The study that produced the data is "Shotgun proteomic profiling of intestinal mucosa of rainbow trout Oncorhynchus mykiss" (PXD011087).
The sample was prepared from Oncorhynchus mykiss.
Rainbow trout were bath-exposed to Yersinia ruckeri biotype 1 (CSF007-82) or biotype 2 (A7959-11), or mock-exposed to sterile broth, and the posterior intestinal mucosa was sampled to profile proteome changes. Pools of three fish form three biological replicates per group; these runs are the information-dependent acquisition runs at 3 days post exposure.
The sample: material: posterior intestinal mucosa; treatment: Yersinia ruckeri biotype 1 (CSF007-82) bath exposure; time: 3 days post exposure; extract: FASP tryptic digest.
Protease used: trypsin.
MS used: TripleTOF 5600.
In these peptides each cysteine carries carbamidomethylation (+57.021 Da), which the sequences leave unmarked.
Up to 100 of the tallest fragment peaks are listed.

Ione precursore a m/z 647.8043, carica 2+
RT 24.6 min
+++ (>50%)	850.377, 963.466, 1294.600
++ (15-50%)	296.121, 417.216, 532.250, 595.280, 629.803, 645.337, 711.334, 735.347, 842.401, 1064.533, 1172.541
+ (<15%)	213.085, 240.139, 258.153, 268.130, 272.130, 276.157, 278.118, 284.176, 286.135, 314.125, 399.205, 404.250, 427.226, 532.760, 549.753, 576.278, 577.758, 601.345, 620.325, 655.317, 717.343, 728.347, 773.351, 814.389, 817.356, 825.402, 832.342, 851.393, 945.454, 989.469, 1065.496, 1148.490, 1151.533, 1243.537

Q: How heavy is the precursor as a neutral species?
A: (m/z − 1.00728) × 2 = 1293.594 Da.

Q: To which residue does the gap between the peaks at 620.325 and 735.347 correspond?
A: Difference 115.022, in line with aspartate (D) (residue mass 115.027).

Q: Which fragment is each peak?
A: y_2+ +EK (276.157), y_3+ +K (404.250), y_5+ +SE (620.325), y_6+ +D (735.347), y_7+ +D (850.377), y_8+ +L (963.466), y_9++ +T (532.760), y_10+ +S (1151.533), y_10++ (576.278), b_10+ (1148.490), y_6-H2O+ (717.343), y_8-H2O+ (945.454), b_2-H2O+ (213.085), b_4-H2O+ (427.226), prec+ (1294.600)

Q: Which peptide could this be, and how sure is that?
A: {"[+42.0106]-TSTLDDSEKEK": 0.99}